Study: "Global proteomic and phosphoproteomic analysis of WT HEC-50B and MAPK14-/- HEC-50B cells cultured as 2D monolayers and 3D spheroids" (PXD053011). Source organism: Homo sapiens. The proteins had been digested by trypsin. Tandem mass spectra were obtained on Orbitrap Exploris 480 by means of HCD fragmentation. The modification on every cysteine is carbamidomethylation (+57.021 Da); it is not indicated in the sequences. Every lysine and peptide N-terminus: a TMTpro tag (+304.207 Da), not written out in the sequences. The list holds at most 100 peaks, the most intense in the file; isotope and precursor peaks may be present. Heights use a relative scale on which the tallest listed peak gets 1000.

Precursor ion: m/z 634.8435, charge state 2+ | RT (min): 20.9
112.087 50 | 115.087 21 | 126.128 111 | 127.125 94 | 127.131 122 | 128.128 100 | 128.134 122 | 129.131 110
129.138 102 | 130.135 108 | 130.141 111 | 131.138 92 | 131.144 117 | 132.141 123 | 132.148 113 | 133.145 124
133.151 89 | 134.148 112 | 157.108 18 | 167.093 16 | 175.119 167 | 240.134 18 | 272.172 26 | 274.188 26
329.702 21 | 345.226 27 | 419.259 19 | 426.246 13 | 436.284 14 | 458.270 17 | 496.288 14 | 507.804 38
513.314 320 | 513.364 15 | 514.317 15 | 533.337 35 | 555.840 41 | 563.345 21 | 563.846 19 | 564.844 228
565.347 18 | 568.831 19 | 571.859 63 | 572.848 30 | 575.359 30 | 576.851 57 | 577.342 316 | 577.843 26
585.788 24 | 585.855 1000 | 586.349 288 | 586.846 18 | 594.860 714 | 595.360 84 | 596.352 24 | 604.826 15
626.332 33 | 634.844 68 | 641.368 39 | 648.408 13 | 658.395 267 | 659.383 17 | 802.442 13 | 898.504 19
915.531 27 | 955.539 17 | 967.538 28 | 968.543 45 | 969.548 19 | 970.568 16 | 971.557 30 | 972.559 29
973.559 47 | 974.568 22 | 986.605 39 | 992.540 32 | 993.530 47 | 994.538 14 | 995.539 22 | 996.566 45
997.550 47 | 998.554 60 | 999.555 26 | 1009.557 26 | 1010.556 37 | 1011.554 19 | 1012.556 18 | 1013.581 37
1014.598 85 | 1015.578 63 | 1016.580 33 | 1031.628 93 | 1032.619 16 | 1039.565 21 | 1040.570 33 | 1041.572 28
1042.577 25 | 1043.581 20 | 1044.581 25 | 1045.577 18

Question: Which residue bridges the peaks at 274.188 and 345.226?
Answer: A difference of 71.038 is observed; it matches alanine (A), residue mass 71.037.

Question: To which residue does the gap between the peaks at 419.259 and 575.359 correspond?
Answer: The step is 156.100; arginine (R) has residue mass 156.101 and matches it.

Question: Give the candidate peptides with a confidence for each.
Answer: NRT(ph)PAAVR, 99%

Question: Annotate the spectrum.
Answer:
175.119	y1
274.188	y2
345.226	y3
513.314	y5
419.259	b1
575.359	b2
157.108	y1-H2O
496.288	y5-NH3
596.352	y6-H3PO4
658.395	b3-H3PO4
585.855	precursor-H3PO4^2+
626.332	precursor-NH3^2+
634.844	precursor^2+
240.134	internal PAA
112.087	Imm-R-NH3
126.128	reporter ion
127.125	reporter ion
127.131	reporter ion
128.128	reporter ion
128.134	reporter ion
129.131	reporter ion
129.138	reporter ion
130.135	reporter ion
130.141	reporter ion
131.138	reporter ion
131.144	reporter ion
132.141	reporter ion
132.148	reporter ion
133.145	reporter ion
133.151	reporter ion
134.148	reporter ion
514.317	y5 isotope

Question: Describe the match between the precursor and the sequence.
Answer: The error is +0.1 ppm relative to the theoretical m/z of 634.8434.

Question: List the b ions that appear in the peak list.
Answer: b1 and b2.

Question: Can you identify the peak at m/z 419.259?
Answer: The annotation at m/z 419.259 is b1, which stands for the first residue (N), charge 1+.

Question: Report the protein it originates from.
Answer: Acidic leucine-rich nuclear phosphoprotein 32 family member B (ANP32B, Q92688), residues 13 to 20.